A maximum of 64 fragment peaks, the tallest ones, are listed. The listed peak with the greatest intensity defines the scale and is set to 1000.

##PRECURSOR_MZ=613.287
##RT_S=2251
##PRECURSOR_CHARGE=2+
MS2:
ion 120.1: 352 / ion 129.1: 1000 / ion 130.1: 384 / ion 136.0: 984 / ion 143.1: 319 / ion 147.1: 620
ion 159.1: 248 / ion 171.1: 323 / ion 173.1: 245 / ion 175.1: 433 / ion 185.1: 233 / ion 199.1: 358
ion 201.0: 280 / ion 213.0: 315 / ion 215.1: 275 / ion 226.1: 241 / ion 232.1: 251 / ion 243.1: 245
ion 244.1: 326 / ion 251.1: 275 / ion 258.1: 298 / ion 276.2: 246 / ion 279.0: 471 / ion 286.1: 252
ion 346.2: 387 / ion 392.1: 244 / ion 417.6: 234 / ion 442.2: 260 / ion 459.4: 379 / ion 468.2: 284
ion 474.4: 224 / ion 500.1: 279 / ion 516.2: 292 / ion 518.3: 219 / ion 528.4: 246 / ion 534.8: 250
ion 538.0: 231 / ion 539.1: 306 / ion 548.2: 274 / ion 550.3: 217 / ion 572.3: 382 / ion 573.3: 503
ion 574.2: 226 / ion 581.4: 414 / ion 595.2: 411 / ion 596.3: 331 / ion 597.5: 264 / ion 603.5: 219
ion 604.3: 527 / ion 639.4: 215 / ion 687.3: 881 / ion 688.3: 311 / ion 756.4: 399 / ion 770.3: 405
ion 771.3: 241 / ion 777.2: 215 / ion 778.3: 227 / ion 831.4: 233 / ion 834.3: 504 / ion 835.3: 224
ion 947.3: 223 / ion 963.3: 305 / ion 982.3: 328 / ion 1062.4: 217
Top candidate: YDLM(ox)NNINGR (confidence 99%)
Modifications: oxidation on M4
Elemental formula: C50H80N16O18S
Share of listed intensity explained: 34%
Backbone bonds with an ion: 9 of 9
Protein's organism: Exaiptasia diaphana
Assigned peaks:
175.1  y1
215.1  y2-NH3
232.1  y2
251.1  a2
279.0  b2
346.2  y3
392.1  b3
417.6  y7++
442.2  y4-NH3
459.4  y4
474.4  y8++
539.1  b4
573.3  y5
574.2  y5 iso1
604.3  precursor-H2O++
687.3  y6
688.3  y6 iso1
834.3  y7
835.3  y7 iso1
947.3  y8
1062.4  y9

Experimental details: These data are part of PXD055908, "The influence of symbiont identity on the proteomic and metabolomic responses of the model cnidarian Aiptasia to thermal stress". Sample organism: Exaiptasia diaphana. Conditions of this sample: material: host tissue fraction (symbionts removed). Peptides were produced with trypsin as the protease. Acquired on Orbitrap Fusion Lumos with HCD. MS2 resolution: low (0.5 m/z tolerance).